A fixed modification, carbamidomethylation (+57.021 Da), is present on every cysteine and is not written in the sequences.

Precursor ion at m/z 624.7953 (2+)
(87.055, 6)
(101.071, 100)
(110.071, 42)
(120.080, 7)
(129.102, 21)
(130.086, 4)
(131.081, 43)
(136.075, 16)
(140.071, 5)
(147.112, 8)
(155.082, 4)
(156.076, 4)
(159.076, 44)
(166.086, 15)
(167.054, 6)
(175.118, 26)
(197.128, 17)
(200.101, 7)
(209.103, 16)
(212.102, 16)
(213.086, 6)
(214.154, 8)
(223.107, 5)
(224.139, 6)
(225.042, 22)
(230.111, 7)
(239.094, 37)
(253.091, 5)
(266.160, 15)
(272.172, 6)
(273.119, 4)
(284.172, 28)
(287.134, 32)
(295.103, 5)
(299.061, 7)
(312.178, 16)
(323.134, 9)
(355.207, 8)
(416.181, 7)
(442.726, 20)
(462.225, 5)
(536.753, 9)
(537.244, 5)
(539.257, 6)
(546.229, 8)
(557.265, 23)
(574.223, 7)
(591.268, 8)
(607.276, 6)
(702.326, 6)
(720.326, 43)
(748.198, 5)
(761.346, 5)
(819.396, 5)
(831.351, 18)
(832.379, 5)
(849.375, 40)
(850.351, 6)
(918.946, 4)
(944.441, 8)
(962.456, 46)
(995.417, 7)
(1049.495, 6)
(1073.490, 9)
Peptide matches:
#1 SAQLEYSDAHK (0.99)
Modifications: none | Formula: C53H81N15O20 | Theoretical neutral mass: 1247.5782 Da | Precursor error: -1.7 ppm | Intensity explained: 62% | Backbone bonds with an ion: 8 of 10 | From protein: PSMD3 (MEDL_17402, A0A8S3R5F4) | Location: 274-284 | Species: Mytilus edulis | Order not fixed by the main ion series: S1-A2, S7-D8
Interpreted peaks: imm Q (101.071); y8 (962.456); b2 (159.076); y6 (720.326); a2 (131.081); imm H (110.071); y7 (849.375); b3 (287.134); y2 (284.172); y5 (557.265); y1-H2O (129.102); int AH (209.103); imm Y (136.075); y2-H2O (266.160); y9-NH3 (1073.490); y9-H2O++ (536.753); y3 (355.207); y8-H2O (944.441); y1 (147.112); int AQ (200.101); y7-H2O++ (416.181); y5-H2O (539.257); y6-H2O (702.326); y9-NH3++ (537.244); b7-H2O (761.346); y1-NH3 (130.086)

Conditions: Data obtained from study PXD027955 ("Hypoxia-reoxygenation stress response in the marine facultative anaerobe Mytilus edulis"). The sample was obtained from Mytilus edulis. Conditions of this sample: material: digestive gland mitochondria; extract: phosphoprotein enrichment; treatment: hypoxia-reoxygenation (10 min anoxia, 15 min reoxygenation). Protein cleavage by trypsin. Run on Q Exactive.